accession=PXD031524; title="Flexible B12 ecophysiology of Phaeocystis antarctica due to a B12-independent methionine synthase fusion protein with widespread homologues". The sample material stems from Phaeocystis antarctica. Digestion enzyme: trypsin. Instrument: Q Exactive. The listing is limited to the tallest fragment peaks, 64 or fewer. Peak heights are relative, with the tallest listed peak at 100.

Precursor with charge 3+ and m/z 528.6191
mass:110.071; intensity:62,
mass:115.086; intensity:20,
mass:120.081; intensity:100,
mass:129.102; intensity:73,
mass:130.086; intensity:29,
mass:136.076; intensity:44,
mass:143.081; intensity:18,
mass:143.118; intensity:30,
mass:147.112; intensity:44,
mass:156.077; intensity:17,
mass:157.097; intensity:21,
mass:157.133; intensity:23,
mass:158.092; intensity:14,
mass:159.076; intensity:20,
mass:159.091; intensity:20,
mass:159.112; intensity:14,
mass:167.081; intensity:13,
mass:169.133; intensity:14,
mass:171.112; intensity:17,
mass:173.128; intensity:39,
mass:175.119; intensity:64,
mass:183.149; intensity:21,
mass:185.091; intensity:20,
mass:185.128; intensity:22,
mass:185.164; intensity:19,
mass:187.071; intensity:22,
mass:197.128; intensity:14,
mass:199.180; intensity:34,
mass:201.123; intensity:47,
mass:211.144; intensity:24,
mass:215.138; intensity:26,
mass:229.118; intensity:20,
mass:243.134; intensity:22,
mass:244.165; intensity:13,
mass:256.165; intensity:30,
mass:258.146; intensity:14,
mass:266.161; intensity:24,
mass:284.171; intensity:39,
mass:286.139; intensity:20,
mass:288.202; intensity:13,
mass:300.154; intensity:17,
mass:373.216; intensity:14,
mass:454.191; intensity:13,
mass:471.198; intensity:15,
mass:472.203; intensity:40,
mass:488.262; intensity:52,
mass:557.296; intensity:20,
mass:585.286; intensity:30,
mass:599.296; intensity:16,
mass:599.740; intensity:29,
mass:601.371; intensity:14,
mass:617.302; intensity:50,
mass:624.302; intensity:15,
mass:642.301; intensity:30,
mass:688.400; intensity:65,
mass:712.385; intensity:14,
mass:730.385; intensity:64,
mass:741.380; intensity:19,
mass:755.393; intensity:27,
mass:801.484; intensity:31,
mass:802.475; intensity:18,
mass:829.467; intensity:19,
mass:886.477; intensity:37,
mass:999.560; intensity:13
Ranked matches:
1. IPSTGELGVLEGFHK (0.99)
Elemental formula: C72H114N18O22; Calculated mass: 1582.8355 Da; Precursor error: -0.0 ppm; Share of listed intensity explained: 44%; Bonds covered: 9 of 14; Taxon: Phaeocystis antarctica; Observed mass: 1582.835 Da; Order taken from the database: I1-P2, S3-E6, G12-F13
Explained peaks:
imm H: 110.071
imm F: 120.081
y1-H2O: 129.102
y1-NH3: 130.086
y1: 147.112
a2: 183.149
b2: 211.144
y2-H2O: 266.161
y2: 284.171
int(PST): 286.139
int(GEL): 300.154
int(EGFH): 471.198
int(PSTGE): 472.203
y4: 488.262
b6: 585.286
y5-H2O: 599.296
y5: 617.302
y6: 730.385
b8: 755.393
y8: 886.477
y9: 999.560